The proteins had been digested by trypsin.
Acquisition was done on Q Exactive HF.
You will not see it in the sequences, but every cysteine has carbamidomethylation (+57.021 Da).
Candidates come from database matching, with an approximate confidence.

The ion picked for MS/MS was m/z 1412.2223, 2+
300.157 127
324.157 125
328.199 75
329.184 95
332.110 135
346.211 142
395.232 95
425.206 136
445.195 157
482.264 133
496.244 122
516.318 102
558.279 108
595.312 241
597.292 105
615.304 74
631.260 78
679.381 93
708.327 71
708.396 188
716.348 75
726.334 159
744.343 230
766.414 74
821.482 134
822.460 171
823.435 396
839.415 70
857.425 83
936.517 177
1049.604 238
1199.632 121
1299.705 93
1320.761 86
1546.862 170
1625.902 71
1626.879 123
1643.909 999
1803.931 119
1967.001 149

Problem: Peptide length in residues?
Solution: 26 residues.

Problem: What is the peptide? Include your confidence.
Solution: EGILSDEIYCPPETAVLLGSYAVQAK (0.99)

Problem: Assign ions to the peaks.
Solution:
300.16 → b3
324.16 → int(PPE)
328.20 → y3-H2O
329.18 → y3-NH3
332.11 → int(SDE)
346.21 → y3
395.23 → b4-H2O
425.21 → int(PPET)
445.20 → int(LSDE)
482.26 → b5-H2O
496.24 → int(PPETA)
516.32 → y5
595.31 → int(PPETAV)
597.29 → b6-H2O
615.30 → b6
679.38 → y6
716.35 → a7
726.33 → b7-H2O
744.34 → b7
766.41 → y7
822.46 → y16^2
823.44 → y8
839.42 → b8-H2O
857.43 → b8
936.52 → y9
1049.60 → y10
1320.76 → y13
1546.86 → y15
1625.90 → y16-H2O
1626.88 → y16-NH3
1643.91 → y16
1803.93 → y17
1967.00 → y18

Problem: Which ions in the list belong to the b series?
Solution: b3, b6, b7 and b8.

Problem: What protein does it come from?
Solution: Ezrin (EZR, P15311), residues 108 to 133.

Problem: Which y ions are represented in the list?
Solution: y3, y5, y6, y7, y8, y9, y10, y13, y15, y16, y17 and y18.

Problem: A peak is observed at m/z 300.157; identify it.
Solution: The peak at m/z 300.157 belongs to b3, i.e. the first 3 residues (EGI), charge 1+.